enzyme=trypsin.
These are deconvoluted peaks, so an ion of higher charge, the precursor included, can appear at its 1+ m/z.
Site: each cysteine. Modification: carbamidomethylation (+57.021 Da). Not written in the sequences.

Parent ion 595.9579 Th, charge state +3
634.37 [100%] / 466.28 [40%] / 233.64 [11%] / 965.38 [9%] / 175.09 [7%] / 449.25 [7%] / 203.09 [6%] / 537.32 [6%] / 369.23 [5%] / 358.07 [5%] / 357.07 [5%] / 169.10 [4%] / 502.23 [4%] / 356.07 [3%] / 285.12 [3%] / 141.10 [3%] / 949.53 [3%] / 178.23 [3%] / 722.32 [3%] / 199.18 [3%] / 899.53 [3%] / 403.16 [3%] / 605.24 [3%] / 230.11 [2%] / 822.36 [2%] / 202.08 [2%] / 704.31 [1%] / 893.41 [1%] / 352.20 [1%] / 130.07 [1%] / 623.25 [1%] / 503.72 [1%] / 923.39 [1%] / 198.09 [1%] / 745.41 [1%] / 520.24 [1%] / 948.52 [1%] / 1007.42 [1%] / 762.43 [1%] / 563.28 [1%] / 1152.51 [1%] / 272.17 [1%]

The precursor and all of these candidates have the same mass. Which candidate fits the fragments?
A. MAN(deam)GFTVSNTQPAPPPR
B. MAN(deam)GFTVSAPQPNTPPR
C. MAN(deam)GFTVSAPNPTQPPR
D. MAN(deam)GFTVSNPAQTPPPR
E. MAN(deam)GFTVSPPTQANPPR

A. Per candidate, the matched b and y ions number 12 for A, 5 for B, 5 for C, 8 for D and 5 for E.

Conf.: 0.95
Labelled peaks: 272.17: y2+, 369.23: y3+, 466.28: y4+, 233.64: y4++, 537.32: y5+, 634.37: y6+, 762.43: y7+, 203.09: b2+, 623.25: b6+, 722.32: b7+, 923.39: b9+, 1152.51: b11+, 352.20: y3-NH3+, 449.25: y4-NH3+, 605.24: b6-H2O+, 704.31: b7-H2O+, 1007.42: b10-NH3+, 175.09: a2+, 141.10: internal-PA-CO, 169.10: internal-PA, 202.08: internal-SN, 230.11: internal-TQ